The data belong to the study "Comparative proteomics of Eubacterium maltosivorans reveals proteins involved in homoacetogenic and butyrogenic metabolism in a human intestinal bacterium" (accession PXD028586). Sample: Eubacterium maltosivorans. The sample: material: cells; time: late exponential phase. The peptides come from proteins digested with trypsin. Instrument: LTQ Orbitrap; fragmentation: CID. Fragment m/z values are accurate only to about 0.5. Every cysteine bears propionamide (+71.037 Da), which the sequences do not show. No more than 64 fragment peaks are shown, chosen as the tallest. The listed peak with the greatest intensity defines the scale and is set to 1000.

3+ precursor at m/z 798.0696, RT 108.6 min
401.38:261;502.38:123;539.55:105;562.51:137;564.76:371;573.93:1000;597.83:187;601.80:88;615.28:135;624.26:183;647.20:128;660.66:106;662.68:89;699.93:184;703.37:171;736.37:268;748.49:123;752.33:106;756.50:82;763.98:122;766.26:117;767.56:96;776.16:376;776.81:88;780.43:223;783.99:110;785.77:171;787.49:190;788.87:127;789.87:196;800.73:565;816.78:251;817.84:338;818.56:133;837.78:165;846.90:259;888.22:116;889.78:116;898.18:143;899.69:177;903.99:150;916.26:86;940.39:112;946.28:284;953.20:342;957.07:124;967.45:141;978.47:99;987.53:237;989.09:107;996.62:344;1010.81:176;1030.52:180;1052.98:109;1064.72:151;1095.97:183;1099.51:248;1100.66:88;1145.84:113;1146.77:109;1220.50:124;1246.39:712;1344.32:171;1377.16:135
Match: AMGIDVIGKDVFPTM(+15.99)GELTPER
Probability correct: 90%
Elemental formula: C104H170N26O34S2; Monoisotopic mass: 2391.1814 Da; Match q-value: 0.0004; Source protein: Indolepyruvate oxidoreductase subunit IorA (iorA, A0A4P9C6R8); Residues: 291-312; Taxon: Eubacterium maltosivorans; Measured neutral mass: 2391.187 Da
Assignments:
401.38:261 = unassigned;502.38:123 = unassigned;539.55:105 = unassigned;562.51:137 = unassigned;564.76:371 = y15 3+;573.93:1000 = y10 2+;597.83:187 = unassigned;601.80:88 = unassigned;615.28:135 = y5;624.26:183 = unassigned;647.20:128 = y11 2+;660.66:106 = unassigned;662.68:89 = unassigned;699.93:184 = unassigned;703.37:171 = unassigned;736.37:268 = unassigned;748.49:123 = unassigned;752.33:106 = unassigned;756.50:82 = unassigned;763.98:122 = unassigned;766.26:117 = unassigned;767.56:96 = unassigned;776.16:376 = unassigned;776.81:88 = unassigned;780.43:223 = unassigned;783.99:110 = unassigned;785.77:171 = unassigned;787.49:190 = b15-H2O 2+;788.87:127 = unassigned;789.87:196 = unassigned;800.73:565 = unassigned;816.78:251 = unassigned;817.84:338 = unassigned;818.56:133 = y14 2+;837.78:165 = unassigned;846.90:259 = y15 2+;888.22:116 = unassigned;889.78:116 = b17 2+;898.18:143 = unassigned;899.69:177 = unassigned;903.99:150 = unassigned;916.26:86 = unassigned;940.39:112 = unassigned;946.28:284 = unassigned;953.20:342 = y17 2+;957.07:124 = unassigned;967.45:141 = unassigned;978.47:99 = unassigned;987.53:237 = b19-H2O 2+;989.09:107 = unassigned;996.62:344 = b19 2+;1010.81:176 = y18 2+;1030.52:180 = unassigned;1052.98:109 = unassigned;1064.72:151 = unassigned;1095.97:183 = y20 2+;1099.51:248 = b11;1100.66:88 = b11 iso1;1145.84:113 = unassigned;1146.77:109 = unassigned;1220.50:124 = unassigned;1246.39:712 = b12;1344.32:171 = unassigned;1377.16:135 = unassigned